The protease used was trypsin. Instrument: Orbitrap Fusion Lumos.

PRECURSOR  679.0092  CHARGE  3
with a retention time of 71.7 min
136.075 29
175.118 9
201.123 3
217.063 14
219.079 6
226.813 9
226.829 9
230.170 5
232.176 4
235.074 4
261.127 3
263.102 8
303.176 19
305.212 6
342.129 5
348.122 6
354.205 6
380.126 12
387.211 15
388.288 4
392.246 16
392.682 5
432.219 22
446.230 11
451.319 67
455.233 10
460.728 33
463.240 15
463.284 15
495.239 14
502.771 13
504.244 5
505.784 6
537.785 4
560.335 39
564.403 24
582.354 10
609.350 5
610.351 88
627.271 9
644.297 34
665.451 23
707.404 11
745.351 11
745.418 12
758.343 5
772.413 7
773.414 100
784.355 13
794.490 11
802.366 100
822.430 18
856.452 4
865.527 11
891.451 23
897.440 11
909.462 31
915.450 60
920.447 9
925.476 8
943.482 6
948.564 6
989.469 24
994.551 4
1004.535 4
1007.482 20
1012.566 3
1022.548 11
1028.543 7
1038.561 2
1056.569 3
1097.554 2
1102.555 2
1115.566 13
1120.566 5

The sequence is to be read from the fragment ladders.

The precursor m/z of 679.0092 at charge 3+ translates to a neutral mass of 2034.006 Da.

Take water plus a proton (19.018) as the start and read the y series from the C-terminus:
y1 175.118: +156.100 = R
y2 303.176: +128.058 = Q
y3 432.219: +129.043 = E
y5 644.297: +212.078 = possibly D + P
y6 745.351: +101.054 = T
y7 802.366: +57.015 = G
y8 915.450: +113.084 = L/I
y9 1028.543: +113.093 = L/I
y10 1115.566: +87.023 = S
Last y -> MH+ (whole peptide): 919.45 = a stretch that the mass alone does not identify

b ions, from the N-terminus, starting at a proton (1.007):
b2 463.284: +462.277 = possibly A + S, or G + T, after taking off the terminal +304.21
b3 610.351: +147.067 = F
b4 773.414: +163.063 = Y
b5 920.447: +147.033 = M(+15.99)
b6 1007.482: +87.035 = S
b7 1120.566: +113.084 = L/I

That gives [462.277]FYM[Oxidation]SLLGT[212.078]EQR; these steps do not settle the rest. L is written for L/I.

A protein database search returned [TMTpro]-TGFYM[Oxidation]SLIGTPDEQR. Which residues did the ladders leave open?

462.277: [TMTpro]-TG, 462.276 by calculation
212.078: PD, 212.080 by calculation
The peptide's calculated mass is 2034.005 Da.

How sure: 99%
Explained peaks: 175.118 (y1), 303.176 (y2), 432.219 (y3), 644.297 (y5), 745.351 (y6), 802.366 (y7), 915.450 (y8), 1028.543 (y9), 1115.566 (y10), 463.284 (b2), 610.351 (b3), 773.414 (b4), 920.447 (b5), 1007.482 (b6), 1120.566 (b7), 627.271 (y5-NH3), 784.355 (y7-H2O), 392.682 (y7-H2O++), 897.440 (y8-H2O), 1097.554 (y10-H2O), 856.452 (b5-CH4SO), 943.482 (b6-CH4SO), 989.469 (b6-H2O), 1056.569 (b7-CH4SO), 1102.555 (b7-H2O), 582.354 (a3), 745.418 (a4), 201.123 (internal SL), 217.063 (internal M[Oxidation]S-H2O), 235.074 (internal M[Oxidation]S), 342.129 (internal PDE), 136.075 (immonium Y), 305.212 (intact tag)
Further peaks fit a co-eluting peptide: [TMTpro]-SPAFDSIM[Oxidation]AETLK[TMTpro] [z=3] - 451.319 (y1), 560.335 (b3), 564.403 (y2), 665.451 (y3), 707.404 (b4), 794.490 (y4), 822.430 (b5), 865.527 (y5), 909.462 (b6), 1012.566 (y6), 1022.548 (b7)